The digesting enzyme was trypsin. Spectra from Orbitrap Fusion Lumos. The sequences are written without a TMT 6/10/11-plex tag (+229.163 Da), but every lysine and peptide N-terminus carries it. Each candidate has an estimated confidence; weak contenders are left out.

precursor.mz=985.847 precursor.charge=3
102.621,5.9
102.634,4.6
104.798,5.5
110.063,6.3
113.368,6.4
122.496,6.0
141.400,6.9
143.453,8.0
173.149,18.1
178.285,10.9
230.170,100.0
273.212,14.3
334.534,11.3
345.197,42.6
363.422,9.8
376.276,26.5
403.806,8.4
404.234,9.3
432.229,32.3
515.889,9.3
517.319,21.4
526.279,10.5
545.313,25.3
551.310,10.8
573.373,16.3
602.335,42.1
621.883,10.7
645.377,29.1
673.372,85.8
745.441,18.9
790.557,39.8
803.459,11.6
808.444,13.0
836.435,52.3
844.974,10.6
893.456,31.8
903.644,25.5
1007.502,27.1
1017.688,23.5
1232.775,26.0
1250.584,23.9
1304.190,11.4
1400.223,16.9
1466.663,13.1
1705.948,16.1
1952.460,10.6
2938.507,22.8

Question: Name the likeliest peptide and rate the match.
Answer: DSLGAYGNQDTDEQSQNLGKK (confidence 0.99)

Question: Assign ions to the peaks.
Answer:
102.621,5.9 ?
102.634,4.6 ?
104.798,5.5 ?
110.063,6.3 ?
113.368,6.4 ?
122.496,6.0 ?
141.400,6.9 ?
143.453,8.0 ?
173.149,18.1 ?
178.285,10.9 ?
230.170,100.0 intact tag
273.212,14.3 ?
334.534,11.3 ?
345.197,42.6 b1
363.422,9.8 ?
376.276,26.5 y1
403.806,8.4 ?
404.234,9.3 a2
432.229,32.3 b2
515.889,9.3 ?
517.319,21.4 a3
526.279,10.5 ?
545.313,25.3 b3
551.310,10.8 ?
573.373,16.3 y6^2
602.335,42.1 b4
621.883,10.7 ?
645.377,29.1 a5
673.372,85.8 b5
745.441,18.9 y9^2
790.557,39.8 y3
803.459,11.6 ?
808.444,13.0 a6
836.435,52.3 b6
844.974,10.6 ?
893.456,31.8 b7
903.644,25.5 y4
1007.502,27.1 b8
1017.688,23.5 y5
1232.775,26.0 y7
1250.584,23.9 b10
1304.190,11.4 ?
1400.223,16.9 ?
1466.663,13.1 b12
1705.948,16.1 y11
1952.460,10.6 ?
2938.507,22.8 ?

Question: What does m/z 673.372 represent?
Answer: m/z 673.372 corresponds to b5, i.e. the first 5 residues (DSLGA), charge 1+.

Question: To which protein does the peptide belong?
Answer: Tankyrase 1 binding protein 1 (TNKS1BP1, A0A8P0NAH8), residues 910 to 930 (shared; other genes: 2).

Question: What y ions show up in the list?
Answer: y1, y3, y4, y5, y6, y7, y9 and y11.